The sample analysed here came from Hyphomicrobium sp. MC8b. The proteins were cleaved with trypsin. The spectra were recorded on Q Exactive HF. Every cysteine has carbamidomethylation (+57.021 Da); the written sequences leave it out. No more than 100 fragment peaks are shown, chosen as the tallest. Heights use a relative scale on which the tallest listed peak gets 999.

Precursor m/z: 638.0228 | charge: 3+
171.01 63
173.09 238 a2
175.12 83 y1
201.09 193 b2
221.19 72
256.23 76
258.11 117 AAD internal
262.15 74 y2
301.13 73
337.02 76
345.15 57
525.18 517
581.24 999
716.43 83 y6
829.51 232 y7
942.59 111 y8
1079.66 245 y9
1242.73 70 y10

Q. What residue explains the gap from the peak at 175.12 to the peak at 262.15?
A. Peak-to-peak difference 87.03; matches serine (S), residue mass 87.03.

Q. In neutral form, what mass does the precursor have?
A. The neutral mass is 1911.047 Da, from (m/z − 1.00728) × 3.

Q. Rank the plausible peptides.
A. AEAADVLYHLLVLLESR, very strong

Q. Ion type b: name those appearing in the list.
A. b2.

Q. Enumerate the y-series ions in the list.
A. y1, y2, y6, y7, y8, y9 and y10.

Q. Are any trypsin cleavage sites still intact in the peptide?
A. No, none.